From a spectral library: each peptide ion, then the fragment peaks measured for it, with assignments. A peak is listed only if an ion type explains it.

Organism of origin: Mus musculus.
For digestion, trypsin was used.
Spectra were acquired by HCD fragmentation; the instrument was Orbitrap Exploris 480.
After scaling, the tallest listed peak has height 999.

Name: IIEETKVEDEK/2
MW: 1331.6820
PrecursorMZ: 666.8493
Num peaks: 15
147.11 166 y1
199.18 786 a2
227.18 312 b2
258.14 265 y2-H2O
276.16 371 y2
520.23 163 y4
553.77 177 y9++
601.30 191 y10-H2O++
610.31 467 y10++
619.29 214 y5
747.39 164 y6
848.43 295 y7
977.47 286 y8
1088.51 330 y9-H2O
1106.52 999 y9
Probability correct: 0.99

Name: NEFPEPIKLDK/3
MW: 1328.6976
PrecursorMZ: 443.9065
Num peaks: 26
147.11 165 y1
183.15 55 PI-CO internal
199.11 415 PE-CO internal
211.14 32 PI internal
216.10 267 a2
217.13 43 FP-CO internal
226.08 90 b2-H2O
227.10 464 PE internal
244.09 155 b2
245.13 52 FP internal
262.14 85 y2
339.24 61 PIK internal
357.23 191 y6++
375.22 115 y3
391.16 51 b3
412.75 97 y7-H2O++
437.24 36 PEPI internal
470.28 568 y8++
503.32 156 y4
543.82 63 y9++
567.35 101 PIKLD internal
616.40 78 y5
695.45 72 y6-H2O
713.45 999 y6
842.50 126 y7
939.55 104 y8
Probability correct: 0.99

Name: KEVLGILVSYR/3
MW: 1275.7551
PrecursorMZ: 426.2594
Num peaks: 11
136.08 136 immonium Y
175.12 205 y1
321.16 64 y2-NH3
338.18 131 y2
408.19 78 y3-NH3
524.28 999 y4
527.32 401 b5
612.41 77 a6
637.36 398 y5
640.40 648 b6
753.49 161 b7
Probability correct: 0.99